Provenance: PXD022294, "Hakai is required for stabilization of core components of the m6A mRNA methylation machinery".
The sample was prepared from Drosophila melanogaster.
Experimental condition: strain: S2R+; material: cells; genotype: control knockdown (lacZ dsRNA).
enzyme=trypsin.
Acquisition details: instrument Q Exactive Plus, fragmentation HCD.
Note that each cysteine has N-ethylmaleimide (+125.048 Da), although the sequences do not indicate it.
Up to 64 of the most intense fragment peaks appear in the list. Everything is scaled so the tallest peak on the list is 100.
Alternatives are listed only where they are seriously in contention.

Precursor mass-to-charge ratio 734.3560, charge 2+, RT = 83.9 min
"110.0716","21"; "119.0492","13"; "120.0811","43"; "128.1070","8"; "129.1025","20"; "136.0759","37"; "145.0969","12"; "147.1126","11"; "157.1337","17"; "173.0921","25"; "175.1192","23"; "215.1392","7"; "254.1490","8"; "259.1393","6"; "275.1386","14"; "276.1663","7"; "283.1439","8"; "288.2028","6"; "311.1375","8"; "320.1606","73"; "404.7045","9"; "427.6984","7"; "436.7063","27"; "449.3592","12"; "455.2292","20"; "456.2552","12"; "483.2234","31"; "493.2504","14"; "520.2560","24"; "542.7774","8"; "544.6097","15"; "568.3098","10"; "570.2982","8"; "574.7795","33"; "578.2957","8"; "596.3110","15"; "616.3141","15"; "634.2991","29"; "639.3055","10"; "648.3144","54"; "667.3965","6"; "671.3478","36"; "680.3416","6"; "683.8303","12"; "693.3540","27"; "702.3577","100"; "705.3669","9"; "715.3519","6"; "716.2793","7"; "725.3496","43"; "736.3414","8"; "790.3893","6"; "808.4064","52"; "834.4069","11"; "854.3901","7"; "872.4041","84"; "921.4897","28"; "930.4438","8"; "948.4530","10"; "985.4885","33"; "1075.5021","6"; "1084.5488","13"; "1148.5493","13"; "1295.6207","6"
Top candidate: TAFYLHTNPM[Oxidation]TR
Posterior probability: 99%
Alternative assignments: n/a
Molecular formula: C65H98N18O19S
Theoretical neutral mass: 1466.6976 Da
Error: -0.1 ppm
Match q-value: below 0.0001
Protein match: Metastasis-associated protein MTA3 (MTA1-like, A0A0B4KG70)
Location: 594-605
Peak annotations: precursor-CH4SO++ = 702.3577, y7 = 872.4041, b3 = 320.1606, y10++ = 648.3144, y7-CH4SO = 808.4064, precursor-H2O++ = 725.3496, immonium F = 120.0811, immonium Y = 136.0759, y6-CH4SO = 671.3478, y8 = 985.4885, y9++ = 574.7795, b4 = 483.2234, y5 = 634.2991, y8-CH4SO = 921.4897, y7++ = 436.7063, b2 = 173.0921, y4 = 520.2560, y1 = 175.1192, immonium H = 110.0716, a4 = 455.2292, b5 = 596.3110, y10-CH4SO++ = 616.3141, y8++ = 493.2504, y9 = 1148.5493, y9-CH4SO = 1084.5488, y11++ = 683.8303, a2 = 145.0969, y4-CH4SO = 456.2552, b7 = 834.4069, a5 = 568.3098, y10-H2O++ = 639.3055, b8 = 948.4530, y7-CH4SO++ = 404.7045, internal FY = 311.1375, b5-H2O = 578.2957, y5-CH4SO = 570.2982, internal FY-CO = 283.1439, b8-H2O = 930.4438, y9-CH4SO++ = 542.7774, y7-H2O++ = 427.6984, y2 = 276.1663, y7-H2O = 854.3901, y10 = 1295.6207, b6-H2O = 715.3519, y2-NH3 = 259.1393